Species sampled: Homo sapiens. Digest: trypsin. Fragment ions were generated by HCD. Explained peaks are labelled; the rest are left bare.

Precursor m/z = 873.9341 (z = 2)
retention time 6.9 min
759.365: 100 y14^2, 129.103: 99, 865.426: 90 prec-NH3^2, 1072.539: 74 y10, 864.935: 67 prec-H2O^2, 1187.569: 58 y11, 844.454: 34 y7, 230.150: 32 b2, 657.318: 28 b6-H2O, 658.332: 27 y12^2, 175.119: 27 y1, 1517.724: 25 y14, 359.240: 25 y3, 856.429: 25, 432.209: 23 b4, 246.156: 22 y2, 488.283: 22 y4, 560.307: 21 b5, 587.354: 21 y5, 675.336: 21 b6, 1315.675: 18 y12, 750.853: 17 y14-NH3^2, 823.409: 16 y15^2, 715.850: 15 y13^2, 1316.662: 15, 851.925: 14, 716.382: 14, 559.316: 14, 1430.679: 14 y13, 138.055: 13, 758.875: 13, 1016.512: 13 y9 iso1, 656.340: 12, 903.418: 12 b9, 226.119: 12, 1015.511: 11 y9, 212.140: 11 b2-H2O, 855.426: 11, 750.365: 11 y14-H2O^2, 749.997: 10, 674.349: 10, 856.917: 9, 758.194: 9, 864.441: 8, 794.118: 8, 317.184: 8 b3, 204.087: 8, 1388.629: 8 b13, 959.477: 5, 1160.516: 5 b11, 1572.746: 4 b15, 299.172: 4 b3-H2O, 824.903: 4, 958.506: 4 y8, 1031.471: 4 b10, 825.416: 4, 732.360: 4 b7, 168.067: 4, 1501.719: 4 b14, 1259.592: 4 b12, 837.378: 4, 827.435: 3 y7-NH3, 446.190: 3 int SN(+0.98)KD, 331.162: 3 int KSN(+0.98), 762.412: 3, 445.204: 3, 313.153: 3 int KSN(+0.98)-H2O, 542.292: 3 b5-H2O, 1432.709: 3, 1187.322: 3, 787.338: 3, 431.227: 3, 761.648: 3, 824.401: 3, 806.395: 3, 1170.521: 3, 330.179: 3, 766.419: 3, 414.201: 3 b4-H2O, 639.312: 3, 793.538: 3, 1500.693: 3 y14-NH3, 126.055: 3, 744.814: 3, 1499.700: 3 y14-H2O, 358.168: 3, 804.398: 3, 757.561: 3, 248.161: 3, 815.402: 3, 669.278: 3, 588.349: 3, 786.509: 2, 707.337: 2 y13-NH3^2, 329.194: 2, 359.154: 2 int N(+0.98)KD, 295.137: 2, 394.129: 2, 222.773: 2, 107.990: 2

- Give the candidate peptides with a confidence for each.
  1. TKSN(+0.98)KDGGNQEVEIAR | secure, 99%

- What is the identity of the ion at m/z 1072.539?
  The signal at m/z 1072.539 is annotated y10: the last 10 residues (GGNQEVEIAR), charge 1+.

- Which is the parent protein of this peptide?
  cAMP-dependent protein kinase type II-alpha regulatory subunit (PRKAR2A, P13861), residues 314 to 329.

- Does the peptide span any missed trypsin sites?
  2 (after K2 and K5).